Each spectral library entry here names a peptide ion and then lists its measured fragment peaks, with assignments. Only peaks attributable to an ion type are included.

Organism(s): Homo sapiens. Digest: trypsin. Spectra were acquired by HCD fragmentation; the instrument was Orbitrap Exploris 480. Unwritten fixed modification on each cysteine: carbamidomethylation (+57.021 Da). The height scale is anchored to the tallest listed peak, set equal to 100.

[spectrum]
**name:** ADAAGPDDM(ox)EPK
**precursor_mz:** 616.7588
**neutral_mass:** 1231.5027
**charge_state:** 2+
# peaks
147.113 ... 13.9 (y1)
187.071 ... 34.2 (b2)
244.165 ... 41.0 (y2)
258.109 ... 83.6 (b3)
315.130 ... 18.0 (internal DAAG)
424.180 ... 48.4 (y7++)
452.690 ... 26.2 (y8++)
488.209 ... 22.7 (y9++)
840.376 ... 25.8 (y8-CH4SO)
847.349 ... 61.4 (y7)
904.371 ... 100.0 (y8)
975.409 ... 36.0 (y9)
Probability correct: 90%
Alternative assignments: ADAAGP(ox)DDMEPK, probability 5%

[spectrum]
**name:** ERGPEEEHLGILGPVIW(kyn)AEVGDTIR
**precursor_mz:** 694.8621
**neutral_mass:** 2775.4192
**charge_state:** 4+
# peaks
163.087 ... 3.7 (b3-H2O++)
175.119 ... 3.8 (y1)
304.166 ... 11.3 (internal IW(kyn))
389.250 ... 8.6 (y3)
473.242 ... 3.2 (b13+++)
504.278 ... 4.5 (y4)
505.591 ... 2.8 (b14+++)
538.612 ... 4.4 (b15+++)
539.249 ... 4.0 (b9++)
561.300 ... 41.5 (y5)
567.762 ... 15.7 (b10++)
624.304 ... 15.9 (b11++)
660.368 ... 27.5 (y6)
680.846 ... 13.7 (b12++)
700.353 ... 3.0 (b13-H2O++)
709.357 ... 68.9 (b13++)
757.884 ... 7.1 (b14++)
789.410 ... 29.9 (y7)
798.412 ... 5.1 (b15-H2O++)
807.418 ... 100.0 (b15++)
850.465 ... 6.0 (y16++)
860.448 ... 34.9 (y8)
863.958 ... 19.2 (b16++)
864.461 ... 23.1 (b16++ iso1)
958.996 ... 5.8 (b17++)
964.413 ... 3.0 (b8)
1032.511 ... 3.3 (y9-H2O)
1050.519 ... 14.9 (y9)
1077.493 ... 3.2 (b9)
1163.609 ... 3.5 (y10)
Probability correct: 90%